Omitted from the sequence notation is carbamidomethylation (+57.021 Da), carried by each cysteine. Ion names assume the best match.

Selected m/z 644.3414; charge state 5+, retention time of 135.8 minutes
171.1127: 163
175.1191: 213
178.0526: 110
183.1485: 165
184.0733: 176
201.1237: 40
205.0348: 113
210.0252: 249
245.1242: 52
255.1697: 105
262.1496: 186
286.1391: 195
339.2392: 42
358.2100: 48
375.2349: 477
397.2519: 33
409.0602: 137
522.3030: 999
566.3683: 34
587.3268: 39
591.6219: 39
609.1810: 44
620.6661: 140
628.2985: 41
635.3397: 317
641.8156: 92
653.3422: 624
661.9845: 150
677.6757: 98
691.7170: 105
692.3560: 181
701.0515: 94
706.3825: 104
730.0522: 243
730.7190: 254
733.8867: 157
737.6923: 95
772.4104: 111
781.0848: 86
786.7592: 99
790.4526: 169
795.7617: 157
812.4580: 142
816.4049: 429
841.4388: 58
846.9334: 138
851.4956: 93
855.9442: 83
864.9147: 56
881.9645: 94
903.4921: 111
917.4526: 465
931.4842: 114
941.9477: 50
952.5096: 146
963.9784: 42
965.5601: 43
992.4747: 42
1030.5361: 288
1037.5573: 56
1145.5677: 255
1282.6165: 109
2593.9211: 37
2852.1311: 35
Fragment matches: none
Candidates, best first: unidentified
Measured neutral mass: 3216.671 Da

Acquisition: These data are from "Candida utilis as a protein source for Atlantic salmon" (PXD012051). The specimen is from Salmo salar. Sample details: material: blood plasma. Digested with trypsin. MS/MS acquired on Q Exactive.